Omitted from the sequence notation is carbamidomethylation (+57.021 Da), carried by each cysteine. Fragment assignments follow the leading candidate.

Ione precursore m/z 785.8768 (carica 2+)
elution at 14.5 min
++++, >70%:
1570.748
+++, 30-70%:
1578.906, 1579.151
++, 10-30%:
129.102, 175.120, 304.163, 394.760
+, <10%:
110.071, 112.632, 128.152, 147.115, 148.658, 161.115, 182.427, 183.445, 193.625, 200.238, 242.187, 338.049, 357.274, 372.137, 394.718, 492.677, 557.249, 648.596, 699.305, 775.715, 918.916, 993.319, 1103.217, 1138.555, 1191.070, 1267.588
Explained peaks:
175.120 → y1+ +R
304.163 → y2+ +E
699.305 → y5+ +HEE
557.249 → y8++ +EER
242.187 → b2+ +LK
1138.555 → b9+
1267.588 → b10+ +E
1570.748 → precursor+
110.071 → imm. H
Rank 1: LKTDEERHEEER
ID confidence: 0.98
Other possibilities: none
Mods: none
Formula: C63H103N21O26
Calculated mass: 1569.7383 Da
Error: +0.5 ppm
Backbone bonds with an ion: 6 of 11
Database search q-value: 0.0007
Order not fixed by the main ion series: L1-K2, T3-D4, E5-R7, H8-E9

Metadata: The sample under study is from Schistosoma mansoni. Sample conditions: material: esophageal fragment; time: adult, 45 days after mouse infection. Digestion enzyme: trypsin.